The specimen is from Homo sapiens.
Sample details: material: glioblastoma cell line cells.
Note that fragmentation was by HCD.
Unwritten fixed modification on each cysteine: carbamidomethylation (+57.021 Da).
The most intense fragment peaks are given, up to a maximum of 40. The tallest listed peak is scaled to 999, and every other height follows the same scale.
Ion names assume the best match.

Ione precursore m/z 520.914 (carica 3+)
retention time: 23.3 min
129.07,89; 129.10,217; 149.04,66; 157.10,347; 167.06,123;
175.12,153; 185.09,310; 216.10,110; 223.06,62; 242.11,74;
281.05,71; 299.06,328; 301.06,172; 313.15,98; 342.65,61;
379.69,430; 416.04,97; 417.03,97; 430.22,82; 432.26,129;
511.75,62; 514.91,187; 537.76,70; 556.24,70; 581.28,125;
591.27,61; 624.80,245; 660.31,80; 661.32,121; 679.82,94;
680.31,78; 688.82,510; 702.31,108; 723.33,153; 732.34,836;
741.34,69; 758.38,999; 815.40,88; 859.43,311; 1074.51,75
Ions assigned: 175.12 [y1 +R]; 432.26 [y3 +KE]; 661.32 [y5 +ND]; 758.38 [y6 +P]; 379.69 [y6²⁺]; 859.43 [y7 +T]; 430.22 [y7²⁺]; 1074.51 [y9 +SQ]; 537.76 [y9²⁺]; 581.28 [y10²⁺ +S]; 624.80 [y11²⁺ +S]; 660.31 [y12²⁺ +A]; 688.82 [y13²⁺ +G]; 732.34 [y14²⁺ +S]; 185.09 [b2 +PS]; 242.11 [b3 +G]; 313.15 [b4 +A]; 702.31 [b8]; 679.82 [y13-H2O²⁺]; 680.31 [y13-NH3²⁺]; 723.33 [y14-H2O²⁺]; 556.24 [b7-H2O]; 157.10 [a2]; 514.91 [precursor-H2O³⁺]; 129.07 [int(GA)]; 216.10 [int(SQ)]
Leading candidate: PSGASSSQTPNDKER, near certain, 99%
Mods: none | Theoretical neutral mass: 1559.7176 Da | From protein: tRNA-uridine aminocarboxypropyltransferase 2 (DTWD2, Q8NBA8) | Protein's organism: Homo sapiens